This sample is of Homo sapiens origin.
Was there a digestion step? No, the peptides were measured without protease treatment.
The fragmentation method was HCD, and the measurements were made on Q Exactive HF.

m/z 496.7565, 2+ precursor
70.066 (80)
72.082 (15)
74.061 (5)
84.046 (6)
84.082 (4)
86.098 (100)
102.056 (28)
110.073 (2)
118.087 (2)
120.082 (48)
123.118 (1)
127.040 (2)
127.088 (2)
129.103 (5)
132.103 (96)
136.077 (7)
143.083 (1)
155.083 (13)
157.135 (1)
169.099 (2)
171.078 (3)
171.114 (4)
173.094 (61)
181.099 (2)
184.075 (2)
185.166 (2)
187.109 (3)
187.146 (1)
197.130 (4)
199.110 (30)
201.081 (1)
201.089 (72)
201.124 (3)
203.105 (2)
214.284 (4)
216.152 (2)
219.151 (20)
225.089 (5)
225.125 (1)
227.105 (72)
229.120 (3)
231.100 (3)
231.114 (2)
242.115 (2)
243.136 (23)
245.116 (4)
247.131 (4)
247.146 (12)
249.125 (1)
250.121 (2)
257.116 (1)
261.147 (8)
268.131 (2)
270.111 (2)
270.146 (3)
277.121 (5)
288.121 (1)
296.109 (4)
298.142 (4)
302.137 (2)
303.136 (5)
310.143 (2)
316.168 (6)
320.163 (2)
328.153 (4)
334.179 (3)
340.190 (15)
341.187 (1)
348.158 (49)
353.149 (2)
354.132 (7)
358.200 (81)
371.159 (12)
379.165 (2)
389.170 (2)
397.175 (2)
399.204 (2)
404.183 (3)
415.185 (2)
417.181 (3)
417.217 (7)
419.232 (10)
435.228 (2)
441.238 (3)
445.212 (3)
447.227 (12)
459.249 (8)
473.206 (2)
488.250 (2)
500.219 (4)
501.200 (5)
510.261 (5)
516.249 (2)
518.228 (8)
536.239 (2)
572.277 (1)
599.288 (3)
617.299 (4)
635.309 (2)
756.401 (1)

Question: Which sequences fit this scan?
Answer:
1) AEFVSTPEL, 0.99

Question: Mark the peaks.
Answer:
| m/z | ion |
|---|---|
| 70.066 | immonium P |
| 72.082 | immonium V |
| 74.061 | immonium T |
| 84.046 | immonium E-H2O |
| 86.098 | immonium L/I |
| 102.056 | immonium E |
| 120.082 | immonium F |
| 132.103 | y1 |
| 169.099 | internal-VS-H2O |
| 171.114 | internal-TP-CO |
| 173.094 | a2 |
| 181.099 | internal-TP-H2O |
| 187.109 | internal-VS |
| 199.110 | internal-TP |
| 201.089 | b2 |
| 219.151 | internal-FV-CO |
| 227.105 | internal-PE |
| 243.136 | y2-H2O |
| 247.146 | internal-FV |
| 249.125 | internal-EF-CO |
| 261.147 | y2 |
| 277.121 | internal-EF |
| 310.143 | internal-TPE-H2O |
| 316.168 | internal-FVS-H2O |
| 320.163 | a3 |
| 328.153 | internal-TPE |
| 334.179 | internal-FVS |
| 340.190 | y3-H2O |
| 341.187 | y3-H2O M+1 |
| 348.158 | b3 |
| 358.200 | y3 |
| 415.185 | internal-STPE |
| 419.232 | a4 |
| 435.228 | internal-FVST |
| 441.238 | y4-H2O |
| 447.227 | b4 |
| 459.249 | y4 |
| 516.249 | b5-H2O |
| 617.299 | b6-H2O |
| 635.309 | b6 |